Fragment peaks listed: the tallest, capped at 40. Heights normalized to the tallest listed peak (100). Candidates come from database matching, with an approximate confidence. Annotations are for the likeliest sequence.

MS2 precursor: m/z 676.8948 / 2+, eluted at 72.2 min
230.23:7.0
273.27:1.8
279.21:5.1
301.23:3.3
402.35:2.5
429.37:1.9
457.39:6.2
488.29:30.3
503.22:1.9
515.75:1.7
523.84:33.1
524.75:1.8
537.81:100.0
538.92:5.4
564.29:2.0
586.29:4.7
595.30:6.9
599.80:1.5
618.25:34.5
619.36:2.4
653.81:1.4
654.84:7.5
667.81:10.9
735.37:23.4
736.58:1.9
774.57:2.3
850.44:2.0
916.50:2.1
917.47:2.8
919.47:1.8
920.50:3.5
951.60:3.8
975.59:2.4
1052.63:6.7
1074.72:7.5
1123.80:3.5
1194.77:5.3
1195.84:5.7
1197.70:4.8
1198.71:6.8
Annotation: 273.27 [a1] | 279.21 [y2] | 301.23 [b1] | 402.35 [b2] | 488.29 [b5++] | 537.81 [b6++] | 618.25 [b4] | 619.36 [b4 iso1] | 667.81 [prec-H2O++] | 735.37 [y4] | 850.44 [y5] | 951.60 [y6] | 975.59 [b5] | 1052.63 [y7] | 1074.72 [b6]
Potential peptides:
  (+229.16)-ATTDK(+229.16)VPY | 99%
Modified residues: a TMT 6/10/11-plex tag on the N-terminus and a TMT 6/10/11-plex tag on K5
Chemical formula: C56[13C]8H103N11[15N]2O18
Mass error: -0.2 ppm
Matched intensity: 66%
Bond coverage: 6 of 7
Source protein: H/ACA ribonucleoprotein complex subunit (PAPYR_1175, A0ABQ8USB6)
Organism: Paratrimastix pyriformis
Peptide ends: one end was not made by the enzyme
Order taken from the database: P7-Y8

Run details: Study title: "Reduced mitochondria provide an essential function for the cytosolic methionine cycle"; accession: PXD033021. The sample under study is from Paratrimastix pyriformis. Sample conditions: material: cells; tmt channels: differential centrifugation subcellular fractions (LOPIT). Proteins were proteolysed with trypsin. Mass spectrometer: Orbitrap Fusion. Fragmentation method: CID. The fragment scans are low resolution (about ±0.5 m/z).